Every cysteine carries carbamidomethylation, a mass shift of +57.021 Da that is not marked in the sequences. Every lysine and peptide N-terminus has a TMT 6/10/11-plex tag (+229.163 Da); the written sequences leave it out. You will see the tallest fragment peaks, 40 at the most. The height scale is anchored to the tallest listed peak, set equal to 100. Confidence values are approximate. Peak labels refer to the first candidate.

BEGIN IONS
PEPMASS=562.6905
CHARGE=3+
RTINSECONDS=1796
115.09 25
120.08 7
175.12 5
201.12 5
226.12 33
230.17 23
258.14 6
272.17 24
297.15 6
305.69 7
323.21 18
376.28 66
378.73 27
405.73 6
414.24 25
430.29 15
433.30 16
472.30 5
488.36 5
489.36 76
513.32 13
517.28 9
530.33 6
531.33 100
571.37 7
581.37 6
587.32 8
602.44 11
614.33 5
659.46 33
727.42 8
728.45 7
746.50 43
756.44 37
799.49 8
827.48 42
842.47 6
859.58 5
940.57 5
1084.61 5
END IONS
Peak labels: {"201.12": "internal LS", "226.12": "internal PQ", "230.17": "cleaved tag", "258.14": "internal LSG", "297.15": "internal PQA", "376.28": "y1", "430.29": "b2", "489.36": "y2", "513.32": "b3-H2O", "531.33": "b3", "602.44": "y3", "659.46": "y4", "728.45": "a5", "746.50": "y5", "756.44": "b5", "799.49": "a6", "827.48": "b6", "859.58": "y6", "940.57": "b7", "1084.61": "b9"}
Peptide: SITPQALSGIIK
Probability: 0.99
Calculated monoisotopic mass: 1685.0493 Da | Backbone bonds with an ion: 9 of 11 | Source protein: [histone H3]-dimethyl-L-lysine(36) demethylase (KDM2A, A0A1D5NW01) | Location: 1050-1061 | Organism: Gallus gallus | Neutral mass: 1685.050 Da | Order taken from the database: S1-I2, P4-Q5

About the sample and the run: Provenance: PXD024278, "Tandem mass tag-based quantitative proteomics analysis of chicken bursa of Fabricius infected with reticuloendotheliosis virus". The biological material was derived from Gallus gallus. Conditions of this sample: strain: specific-pathogen-free chicken; material: bursa of Fabricius; fraction: 5. The peptides result from digestion with trypsin. Instrument used: Q Exactive Plus. Fragmentation used: HCD.